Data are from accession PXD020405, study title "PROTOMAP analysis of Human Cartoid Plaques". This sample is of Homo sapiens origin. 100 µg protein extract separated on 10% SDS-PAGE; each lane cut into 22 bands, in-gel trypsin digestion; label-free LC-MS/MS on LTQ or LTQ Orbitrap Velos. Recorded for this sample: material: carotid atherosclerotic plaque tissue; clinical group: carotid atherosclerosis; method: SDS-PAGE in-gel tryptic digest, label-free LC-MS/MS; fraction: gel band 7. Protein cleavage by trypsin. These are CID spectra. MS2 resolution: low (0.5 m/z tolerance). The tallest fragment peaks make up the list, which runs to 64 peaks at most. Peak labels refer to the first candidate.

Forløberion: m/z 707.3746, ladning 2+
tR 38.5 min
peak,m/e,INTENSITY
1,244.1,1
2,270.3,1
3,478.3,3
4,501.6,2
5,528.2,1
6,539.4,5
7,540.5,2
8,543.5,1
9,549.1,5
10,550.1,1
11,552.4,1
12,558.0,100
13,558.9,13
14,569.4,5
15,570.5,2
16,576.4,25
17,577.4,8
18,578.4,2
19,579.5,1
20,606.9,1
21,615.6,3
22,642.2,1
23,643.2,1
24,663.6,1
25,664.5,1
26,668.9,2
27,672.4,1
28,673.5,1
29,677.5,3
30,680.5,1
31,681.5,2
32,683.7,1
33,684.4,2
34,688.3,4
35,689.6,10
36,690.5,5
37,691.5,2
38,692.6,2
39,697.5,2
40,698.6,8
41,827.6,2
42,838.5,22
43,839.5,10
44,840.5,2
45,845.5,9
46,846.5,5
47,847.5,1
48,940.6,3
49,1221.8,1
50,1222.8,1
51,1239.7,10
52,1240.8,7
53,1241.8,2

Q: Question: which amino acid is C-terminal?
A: Residue: arginine (R).

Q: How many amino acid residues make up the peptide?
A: The peptide has 13 residues.

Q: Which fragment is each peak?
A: y5 576.4; y8 +PGD 845.5; y10^2 +LR 558.0; y11^2 +D 615.6; b5 569.4; b8 +PGD 838.5; b12 1239.7; y10-18^2 549.1; parent-18^2 698.6; b5 M+1 570.5; y5 M+1 577.4; b8 M+1 839.5; y8 M+1 846.5; b12 M+1 1240.8

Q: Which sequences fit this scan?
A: PSDLRPGDVSSKR
Confidence: firm
Not ruled out: none found